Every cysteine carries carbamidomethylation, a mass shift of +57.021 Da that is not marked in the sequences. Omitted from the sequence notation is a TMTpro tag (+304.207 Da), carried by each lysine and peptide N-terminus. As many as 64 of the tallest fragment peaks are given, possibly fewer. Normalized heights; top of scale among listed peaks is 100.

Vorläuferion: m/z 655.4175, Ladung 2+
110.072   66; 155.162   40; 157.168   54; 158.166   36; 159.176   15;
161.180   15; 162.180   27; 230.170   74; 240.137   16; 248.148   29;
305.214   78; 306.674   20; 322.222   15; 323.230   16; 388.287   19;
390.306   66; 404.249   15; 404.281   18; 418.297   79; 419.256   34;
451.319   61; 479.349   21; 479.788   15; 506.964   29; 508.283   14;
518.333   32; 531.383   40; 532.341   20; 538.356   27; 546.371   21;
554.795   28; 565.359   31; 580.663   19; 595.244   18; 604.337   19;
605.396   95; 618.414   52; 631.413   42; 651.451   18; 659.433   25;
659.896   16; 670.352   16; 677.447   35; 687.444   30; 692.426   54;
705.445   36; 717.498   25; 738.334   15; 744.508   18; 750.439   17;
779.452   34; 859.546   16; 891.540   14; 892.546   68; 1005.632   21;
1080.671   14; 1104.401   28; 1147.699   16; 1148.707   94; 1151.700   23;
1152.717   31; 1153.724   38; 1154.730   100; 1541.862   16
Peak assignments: 451.32 y1 +K; 605.40 y3 +PG; 692.43 y4 +S; 779.45 y5 +S; 892.55 y6 +L; 418.30 b1 +L; 531.38 b2 +L; 618.41 b3 +S; 705.45 b4 +S; 687.44 b4-H2O; 390.31 a1; 677.45 a4; 305.21 cleaved tag
Best hit: LLSSPGK, 0.50; else LISSPGK, 0.50
The I/L forms fit the peaks equally well.

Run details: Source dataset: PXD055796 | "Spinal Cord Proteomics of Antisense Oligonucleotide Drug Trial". Sample organism: Homo sapiens. Sample details: run type: fraction series; material: spinal cord tissue; extract: high-pH reversed-phase peptide fraction; fraction: 28. Peptides were generated by digestion with trypsin. Acquisition: HCD on Orbitrap Astral.